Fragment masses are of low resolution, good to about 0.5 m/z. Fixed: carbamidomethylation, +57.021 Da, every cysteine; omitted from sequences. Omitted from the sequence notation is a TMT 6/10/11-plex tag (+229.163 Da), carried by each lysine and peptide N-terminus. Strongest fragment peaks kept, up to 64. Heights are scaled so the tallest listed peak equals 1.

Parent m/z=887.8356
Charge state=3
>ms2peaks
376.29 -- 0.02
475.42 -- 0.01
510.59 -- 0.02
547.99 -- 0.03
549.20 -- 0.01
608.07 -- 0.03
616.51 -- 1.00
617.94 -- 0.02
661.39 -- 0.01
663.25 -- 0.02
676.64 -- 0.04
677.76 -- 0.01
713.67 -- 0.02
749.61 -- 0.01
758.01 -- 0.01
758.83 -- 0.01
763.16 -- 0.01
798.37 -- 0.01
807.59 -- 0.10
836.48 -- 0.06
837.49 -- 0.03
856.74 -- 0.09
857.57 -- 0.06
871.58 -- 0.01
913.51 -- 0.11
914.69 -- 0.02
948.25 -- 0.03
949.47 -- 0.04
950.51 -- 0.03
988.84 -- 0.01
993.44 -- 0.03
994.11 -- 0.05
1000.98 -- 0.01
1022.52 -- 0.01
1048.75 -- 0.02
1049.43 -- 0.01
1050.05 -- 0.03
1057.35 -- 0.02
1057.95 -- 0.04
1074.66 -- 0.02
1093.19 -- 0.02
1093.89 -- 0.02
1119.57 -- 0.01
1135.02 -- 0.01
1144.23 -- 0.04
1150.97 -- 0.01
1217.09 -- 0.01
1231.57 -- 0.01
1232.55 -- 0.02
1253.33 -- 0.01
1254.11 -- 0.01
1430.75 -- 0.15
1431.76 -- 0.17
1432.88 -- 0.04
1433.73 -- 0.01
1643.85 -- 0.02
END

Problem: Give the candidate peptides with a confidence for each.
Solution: MTAEKPDPTLAVICGAATK (high)

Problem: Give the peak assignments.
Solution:
b7++: 616.51
y12: 1430.75
b13++: 913.51
b11++: 807.59
b12++: 856.74
y6: 836.48
y5: 676.64
b16++: 1057.95
y7: 949.47
y6 13C: 837.49
b14++: 993.44
y10-H2O++: 608.07
b17++: 1093.19
y10: 1232.55
y5 13C: 677.76

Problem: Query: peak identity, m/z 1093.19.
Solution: Peak at m/z 1093.19, assigned b17++: the first 17 residues (MTAEKPDPTLAVICGAA), charge 2+.

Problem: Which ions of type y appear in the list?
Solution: y5, y6, y7, y10 and y12.

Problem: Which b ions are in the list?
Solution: b7, b11, b12, b13, b14, b16 and b17.